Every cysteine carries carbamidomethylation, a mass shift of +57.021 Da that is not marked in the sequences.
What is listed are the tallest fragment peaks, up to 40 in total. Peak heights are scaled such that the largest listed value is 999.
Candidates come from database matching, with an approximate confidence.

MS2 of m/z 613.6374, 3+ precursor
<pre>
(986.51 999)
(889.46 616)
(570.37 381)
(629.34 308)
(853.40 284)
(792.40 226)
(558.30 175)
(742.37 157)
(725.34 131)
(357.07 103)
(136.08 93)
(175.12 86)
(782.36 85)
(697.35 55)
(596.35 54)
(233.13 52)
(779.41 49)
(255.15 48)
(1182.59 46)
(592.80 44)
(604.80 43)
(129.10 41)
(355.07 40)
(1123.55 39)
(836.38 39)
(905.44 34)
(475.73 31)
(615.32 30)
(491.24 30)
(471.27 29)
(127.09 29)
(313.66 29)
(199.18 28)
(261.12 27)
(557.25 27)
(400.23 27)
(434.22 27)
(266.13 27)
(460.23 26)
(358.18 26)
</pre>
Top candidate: APQHQYQPPYASAQPR
Confidence: 65%
Alternatives: PAQHQYQPPYASAQPR 35%
Different peptides fit this precursor.
Neutral mass: 1837.890 Da
Explained peaks (first sequence): y9 (986.51), y8 (889.46), y6 (629.34), b7 (853.40), y7 (792.40), y5 (558.30), b6 (725.34), imm Y (136.08), y1 (175.12), PQHQYQ internal (782.36), a6 (697.35), PY-CO internal (233.13), y2-NH3 (255.15), b7-NH3 (836.38), b8 2+ (475.73), PQHQ internal (491.24), y4 (471.27), PY internal (261.12), QHQY internal (557.25), y3 (400.23), b4 (434.22), QH internal (266.13), PPY internal (358.18)

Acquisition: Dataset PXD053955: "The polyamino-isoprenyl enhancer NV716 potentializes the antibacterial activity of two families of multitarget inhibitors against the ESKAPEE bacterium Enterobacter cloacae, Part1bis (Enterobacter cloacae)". The sample was prepared from Enterobacter cloacae. Conditions of this sample: strain: ATCC 23355; material: cell lysate; extract: streptavidin enrichment of click-labelled proteins. Proteins were proteolysed with trypsin. Recorded on Q Exactive Plus. Multiply charged fragments may be listed at their singly charged m/z, since the data were charge-deconvoluted.